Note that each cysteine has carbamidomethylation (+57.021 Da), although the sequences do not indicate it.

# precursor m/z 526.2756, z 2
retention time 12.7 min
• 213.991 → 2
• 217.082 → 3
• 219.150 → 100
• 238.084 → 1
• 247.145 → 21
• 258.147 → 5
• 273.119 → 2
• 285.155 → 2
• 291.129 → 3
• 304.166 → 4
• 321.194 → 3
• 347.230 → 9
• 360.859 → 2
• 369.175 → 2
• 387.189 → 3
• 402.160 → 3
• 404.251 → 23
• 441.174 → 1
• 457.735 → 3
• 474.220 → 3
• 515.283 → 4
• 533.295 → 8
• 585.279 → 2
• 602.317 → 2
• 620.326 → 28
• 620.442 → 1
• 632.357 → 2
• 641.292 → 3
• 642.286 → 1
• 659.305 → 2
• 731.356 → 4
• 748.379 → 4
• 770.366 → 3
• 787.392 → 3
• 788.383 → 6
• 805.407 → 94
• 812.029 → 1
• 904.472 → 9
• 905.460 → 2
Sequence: FVGQSEGK(lac)K
Confidence in the match: 90%
Molecular formula: C46H74N12O16; Error: +2.0 ppm; Share of listed intensity explained: 91%; Backbone bonds with an ion: 7 of 8; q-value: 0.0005; From protein: SAFB-like transcription modulator (SLTM, Q9NWH9); Taxon: Homo sapiens; Residues the ladder does not order: K8-K9
Labelled peaks: 217.082 internal SE, 219.150 a2, 247.145 b2, 258.147 y4-H2O 2+, 273.119 internal GQS, 285.155 internal VGQ, 304.166 b3, 347.230 y2, 369.175 internal EGK(lac)-H2O, 387.189 internal EGK(lac), 402.160 internal GQSE, 404.251 y3, 474.220 internal SEGK(lac), 515.283 y4-H2O, 533.295 y4, 602.317 y5-H2O, 620.326 y5, 731.356 y6-NH3, 748.379 y6, 787.392 y7-H2O, 788.383 y7-NH3, 805.407 y7, 904.472 y8

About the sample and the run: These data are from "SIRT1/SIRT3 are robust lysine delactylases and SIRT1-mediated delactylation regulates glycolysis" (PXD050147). The origin of the sample is Homo sapiens. Sample conditions: strain: HepG2; material: cells; health: hepatoblastoma; genotype: wild type; extract: lysine lactylation peptide enrichment (pan anti-Kla). The peptides result from digestion with trypsin. Instrument and fragmentation method: Q Exactive HF, HCD.